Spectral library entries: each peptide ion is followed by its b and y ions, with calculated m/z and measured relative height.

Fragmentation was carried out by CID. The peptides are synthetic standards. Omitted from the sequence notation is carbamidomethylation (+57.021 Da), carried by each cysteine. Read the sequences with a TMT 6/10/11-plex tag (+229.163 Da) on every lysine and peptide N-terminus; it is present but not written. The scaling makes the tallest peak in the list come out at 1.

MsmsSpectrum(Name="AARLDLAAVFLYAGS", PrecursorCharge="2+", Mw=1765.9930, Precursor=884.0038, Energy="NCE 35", mz=[1533.899,1395.763,1370.836,1257.752,1239.662,1110.683,1011.551,940.578,898.467,869.541,831.482,827.430,802.972,767.453,756.393,733.904,698.385,685.922,657.324,641.430,629.379,555.845,528.346,510.256,470.793,397.172,372.244,301.207], intensity=[0.020,0.020,0.110,0.090,0.030,0.190,0.100,0.070,0.020,0.070,0.540,0.180,0.870,0.830,0.150,0.050,0.090,1.000,0.040,0.020,0.430,0.170,0.040,0.010,0.030,0.020,0.020,0.010], label=["b12","y13","b11","b10","y12","b9","y10","b7","y9","b6","b14++","y8","b13++","b12++","y7","y14++","y13++","b11++","y6","b4","b10++","b9++","b3","y5","b7++","y4","b2","b1"])

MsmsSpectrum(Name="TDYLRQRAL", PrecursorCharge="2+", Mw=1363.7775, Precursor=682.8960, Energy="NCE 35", mz=[1034.574,1006.552,919.547,878.493,756.484,722.392,643.400,617.349,609.308,581.830,517.791,503.780,487.299,460.277,446.245,439.750,359.240,331.218], intensity=[0.033,0.033,0.817,0.133,0.033,0.083,0.083,0.283,0.200,0.333,0.100,0.033,0.133,0.717,1.000,0.033,0.050,0.067], label=["y8","b6","y7","b5","y6","b4","y5","b8++","b3","b7++","y8++","b6++","y4","y7++","b2","b5++","y3","b1"])

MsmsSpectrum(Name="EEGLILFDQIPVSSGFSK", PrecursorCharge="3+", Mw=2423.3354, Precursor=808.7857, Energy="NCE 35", mz=[1583.888,1387.767,1274.683,1150.667,1146.624,1037.583,1033.572,1031.597,969.051,940.530,884.529,841.462,827.456,771.445,770.914,754.430,697.380,667.398,658.361,639.866,610.376,575.837,519.295,488.255,470.769,463.308,377.718,376.276,359.213], intensity=[0.022,0.538,0.129,0.022,0.022,1.000,0.043,0.118,0.011,0.022,0.215,0.215,0.054,0.312,0.032,0.151,0.075,0.258,0.043,0.032,0.140,0.107,0.677,0.011,0.011,0.258,0.075,0.355,0.022], label=["b12","b10","b9","y9","b8","y8","y17++","b7","y16++","y7","b6","y6","y13++","b5","y12++","y5","y11++","y4","b4","y10++","y3","y9++","y8++","b2","y7++","y2","y5++","y1","b1"])

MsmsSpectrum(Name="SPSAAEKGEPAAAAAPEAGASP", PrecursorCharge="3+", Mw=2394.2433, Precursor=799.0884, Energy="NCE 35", mz=[1140.597,1097.081,1061.563,1033.052,997.533,884.486,848.967,841.405,813.449,777.930,772.404,770.368,742.411,706.893,699.331,658.367,628.294,565.335], intensity=[0.100,0.210,0.070,0.100,0.100,1.000,0.220,0.010,0.080,0.090,0.080,0.020,0.040,0.010,0.080,0.100,0.110,0.010], label=["b21++","b20++","b19++","b18++","b17++","b15++","b14++","y10","b13++","b12++","b6","y9","b11++","b10++","y8","b9++","y7","b7++"])